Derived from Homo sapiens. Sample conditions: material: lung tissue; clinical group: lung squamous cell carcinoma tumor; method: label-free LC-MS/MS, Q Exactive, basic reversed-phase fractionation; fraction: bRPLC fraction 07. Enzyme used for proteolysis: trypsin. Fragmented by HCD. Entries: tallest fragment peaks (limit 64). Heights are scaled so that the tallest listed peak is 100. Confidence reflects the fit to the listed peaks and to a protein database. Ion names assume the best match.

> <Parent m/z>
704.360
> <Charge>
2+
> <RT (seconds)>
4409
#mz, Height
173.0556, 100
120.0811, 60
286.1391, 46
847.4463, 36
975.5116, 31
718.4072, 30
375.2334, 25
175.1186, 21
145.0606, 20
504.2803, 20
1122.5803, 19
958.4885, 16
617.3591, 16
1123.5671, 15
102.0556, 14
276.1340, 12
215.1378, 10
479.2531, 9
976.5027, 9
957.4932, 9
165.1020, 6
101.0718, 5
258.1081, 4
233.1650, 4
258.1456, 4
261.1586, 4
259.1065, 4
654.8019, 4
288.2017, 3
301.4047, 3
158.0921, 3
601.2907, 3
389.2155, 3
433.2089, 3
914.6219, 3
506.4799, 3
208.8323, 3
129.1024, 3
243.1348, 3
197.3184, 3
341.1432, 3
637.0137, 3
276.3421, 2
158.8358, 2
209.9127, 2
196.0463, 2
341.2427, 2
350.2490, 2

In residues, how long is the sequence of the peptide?
The peptide has 11 residues.

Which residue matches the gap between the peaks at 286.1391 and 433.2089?
The residue mass of phenylalanine (F) is 147.0684, which matches the gap of 147.0698.

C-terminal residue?
Arginine, written R.

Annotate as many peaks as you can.
175.12,y1
288.20,y2
375.23,y3
504.28,y4
617.36,y5
718.41,y6
847.45,y7
975.51,y8
1122.58,y9
173.06,b1
286.14,b2
433.21,b3
158.09,y1-NH3
957.49,y8-H2O
958.49,y8-NH3
479.25,y8-H2O²⁺
145.06,a1
258.15,a2
215.14,internal-TL
233.17,internal-LF-CO
243.13,internal-LE
258.11,internal-QE
261.16,internal-LF
276.13,internal-FQ
389.22,internal-LFQ
101.07,imm(Q)
102.06,imm(E)
120.08,imm(F)

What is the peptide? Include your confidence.
[Carbamyl]-ELFQETLESLR
Certainty: confident
Lower-ranked matches: -

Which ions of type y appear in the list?
y1, y2, y3, y4, y5, y6, y7, y8 and y9.

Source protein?
Myosin-14 (MYH14, Q7Z406), residues 343 to 353.